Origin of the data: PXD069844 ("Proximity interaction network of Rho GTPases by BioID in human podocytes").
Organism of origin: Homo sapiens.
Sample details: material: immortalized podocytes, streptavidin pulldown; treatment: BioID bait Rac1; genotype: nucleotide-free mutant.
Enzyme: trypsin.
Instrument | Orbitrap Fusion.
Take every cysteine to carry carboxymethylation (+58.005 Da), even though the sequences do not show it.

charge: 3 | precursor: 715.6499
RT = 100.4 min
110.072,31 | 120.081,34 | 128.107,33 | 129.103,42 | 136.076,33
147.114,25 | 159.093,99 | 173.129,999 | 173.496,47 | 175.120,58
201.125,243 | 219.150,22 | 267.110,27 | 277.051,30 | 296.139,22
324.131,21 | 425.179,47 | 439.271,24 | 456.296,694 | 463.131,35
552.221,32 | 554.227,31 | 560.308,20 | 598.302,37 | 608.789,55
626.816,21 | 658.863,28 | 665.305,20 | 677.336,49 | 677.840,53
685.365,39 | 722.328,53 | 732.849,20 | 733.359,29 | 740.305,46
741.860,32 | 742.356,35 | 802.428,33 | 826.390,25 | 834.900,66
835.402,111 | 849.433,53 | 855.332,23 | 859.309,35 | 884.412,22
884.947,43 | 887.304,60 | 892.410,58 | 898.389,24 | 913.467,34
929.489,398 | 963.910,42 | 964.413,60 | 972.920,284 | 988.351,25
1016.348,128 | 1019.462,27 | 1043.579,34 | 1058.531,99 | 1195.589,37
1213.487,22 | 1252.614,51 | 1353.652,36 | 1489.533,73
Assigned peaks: 175.120 [y1] | 456.296 [y4] | 685.365 [y6] | 929.489 [y8] | 1058.531 [y9] | 1195.589 [y10] | 598.302 [y10^2+] | 1252.614 [y11] | 626.816 [y11^2+] | 1353.652 [y12] | 677.336 [y12^2+] | 741.860 [y13^2+] | 834.900 [y14^2+] | 892.410 [y15^2+] | 972.920 [y16^2+] | 201.125 [b2] | 439.271 [y4-NH3] | 732.849 [y13-H2O^2+] | 826.390 [y14-NH3^2+] | 963.910 [y16-H2O^2+] | 964.413 [y16-NH3^2+] | 173.129 [a2] | 267.110 [internal HE] | 277.051 [internal CD] | 296.139 [internal TGH] | 324.131 [internal GHE] | 425.179 [internal ETGH] | 463.131 [internal CDW] | 110.072 [imm. H] | 120.081 [imm. F] | 159.093 [imm. W] | 677.840 [y12^2+ iso1] | 742.356 [y13^2+ iso1] | 835.402 [y14^2+ iso1]
Candidate: TVCDWETGHEPFNDPALR 99%
PTMs: only the fixed ones
Elemental formula: C93H133N25O32S
Monoisotopic mass: 2143.9269 Da
Mass error: +0.4 ppm
Backbone bonds with an ion: 12 of 17
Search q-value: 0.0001
Protein's organism: Homo sapiens
Stretches of unproven order: T1-V2, P11-F12, N13-D14, P15-L17